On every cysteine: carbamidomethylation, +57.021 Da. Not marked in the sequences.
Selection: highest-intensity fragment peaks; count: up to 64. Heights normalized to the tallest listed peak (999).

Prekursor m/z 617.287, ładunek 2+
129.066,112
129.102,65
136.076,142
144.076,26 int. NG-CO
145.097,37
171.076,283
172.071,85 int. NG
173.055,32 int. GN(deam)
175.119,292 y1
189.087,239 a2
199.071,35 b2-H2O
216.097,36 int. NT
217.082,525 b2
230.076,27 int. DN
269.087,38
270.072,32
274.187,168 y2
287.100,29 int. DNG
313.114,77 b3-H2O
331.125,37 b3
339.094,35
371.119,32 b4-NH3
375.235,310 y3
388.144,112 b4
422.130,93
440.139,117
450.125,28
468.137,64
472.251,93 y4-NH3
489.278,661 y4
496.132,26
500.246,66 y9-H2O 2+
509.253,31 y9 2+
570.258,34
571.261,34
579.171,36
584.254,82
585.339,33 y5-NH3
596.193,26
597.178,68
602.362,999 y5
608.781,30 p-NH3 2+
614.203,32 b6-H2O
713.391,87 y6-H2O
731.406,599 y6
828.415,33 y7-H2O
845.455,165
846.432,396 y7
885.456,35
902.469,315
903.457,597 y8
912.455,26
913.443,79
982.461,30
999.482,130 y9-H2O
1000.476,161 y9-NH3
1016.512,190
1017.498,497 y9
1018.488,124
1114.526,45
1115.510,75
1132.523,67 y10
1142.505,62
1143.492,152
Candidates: {"TDNGN(deam)ELNTVR": "firm, 99%"}
Modified residues: deamidation on N5 | Chemical formula: C48H80N16O22 | Calculated mass: 1232.5633 Da | Backbone bonds with an ion: 10 of 10 | Protein: Fatty acid-binding protein, intestinal (FABP2, P12104) | Species: Homo sapiens | Neutral mass: 1232.559 Da | Residues whose order the peaks leave open: none

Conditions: The sample was sourced from Homo sapiens. The proteins had been digested by trypsin. Fragmentation = HCD.